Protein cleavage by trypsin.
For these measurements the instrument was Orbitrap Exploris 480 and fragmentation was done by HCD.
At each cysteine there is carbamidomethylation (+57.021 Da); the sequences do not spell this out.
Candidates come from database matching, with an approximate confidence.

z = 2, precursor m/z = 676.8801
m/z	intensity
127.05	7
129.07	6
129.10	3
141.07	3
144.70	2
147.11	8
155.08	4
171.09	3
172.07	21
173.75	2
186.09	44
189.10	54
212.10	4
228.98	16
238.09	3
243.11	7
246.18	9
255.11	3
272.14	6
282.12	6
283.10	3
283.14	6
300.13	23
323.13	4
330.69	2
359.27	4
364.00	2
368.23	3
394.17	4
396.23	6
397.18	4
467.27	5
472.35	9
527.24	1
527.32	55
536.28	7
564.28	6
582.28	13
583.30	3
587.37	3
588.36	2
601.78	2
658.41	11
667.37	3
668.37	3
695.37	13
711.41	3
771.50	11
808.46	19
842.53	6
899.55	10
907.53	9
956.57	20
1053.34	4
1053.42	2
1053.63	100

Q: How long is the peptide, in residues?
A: Residue count: 15.

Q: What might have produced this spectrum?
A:
1. GGGQPGGALADLIVK (prob. 99%)

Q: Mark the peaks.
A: y1 (147.11); y2 (246.18); y3 (359.27); y4 (472.35); y5 (587.37); y6 (658.41); y7 (771.50); y8 (842.53); y9 (899.55); y10 (956.57); y11 (1053.63); y11++ (527.32); b3 (172.07); b4 (300.13); b5 (397.18); y1-H2O (129.10); b4-H2O (282.12); b4-NH3 (283.10); a4 (272.14); parent-NH3++ (668.37); internal GA (129.07); internal PG (155.08); internal GQ (186.09); internal PGG (212.10); internal GGQ (243.11); internal GQP (283.14); internal PGGAL (396.23)

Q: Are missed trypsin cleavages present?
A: None.

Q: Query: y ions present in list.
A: y1, y2, y3, y4, y5, y6, y7, y8, y9, y10 and y11.